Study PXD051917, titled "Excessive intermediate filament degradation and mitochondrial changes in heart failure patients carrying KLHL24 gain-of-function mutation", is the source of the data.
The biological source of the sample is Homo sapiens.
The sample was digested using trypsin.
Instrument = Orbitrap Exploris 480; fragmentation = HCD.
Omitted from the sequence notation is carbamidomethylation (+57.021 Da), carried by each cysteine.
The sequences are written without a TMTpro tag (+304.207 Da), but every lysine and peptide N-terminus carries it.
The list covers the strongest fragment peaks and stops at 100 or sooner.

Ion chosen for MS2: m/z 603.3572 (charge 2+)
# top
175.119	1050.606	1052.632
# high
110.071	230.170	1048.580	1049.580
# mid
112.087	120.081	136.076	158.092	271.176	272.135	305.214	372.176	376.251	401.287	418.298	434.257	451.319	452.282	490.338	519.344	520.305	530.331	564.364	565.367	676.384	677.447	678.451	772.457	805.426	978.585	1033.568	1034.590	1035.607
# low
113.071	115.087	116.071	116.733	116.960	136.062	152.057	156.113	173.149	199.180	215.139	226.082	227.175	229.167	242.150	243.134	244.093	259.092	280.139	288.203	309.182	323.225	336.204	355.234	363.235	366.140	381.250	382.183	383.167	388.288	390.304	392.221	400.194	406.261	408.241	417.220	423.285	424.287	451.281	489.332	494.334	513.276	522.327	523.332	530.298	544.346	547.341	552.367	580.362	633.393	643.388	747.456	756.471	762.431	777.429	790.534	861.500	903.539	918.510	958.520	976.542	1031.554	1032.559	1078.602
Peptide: EIEELLR - fair, 80%; or ELEELLR - speculative, 15%
The I/L forms fit the peaks equally well.
Neutral mass: 1204.700 Da
Peak annotations (top candidate): 112.087 = immonium R-NH3; 158.092 = y1-NH3; 175.119 = y1; 271.176 = y2-NH3; 288.203 = y2; 305.214 = whole tag; 372.176 = IEE internal; 401.287 = y3; 406.261 = a1; 434.257 = b1; 519.344 = a2; 530.331 = y4; 547.341 = b2; 676.384 = b3; 772.457 = y6; 777.429 = a4; 805.426 = b4; 918.510 = b5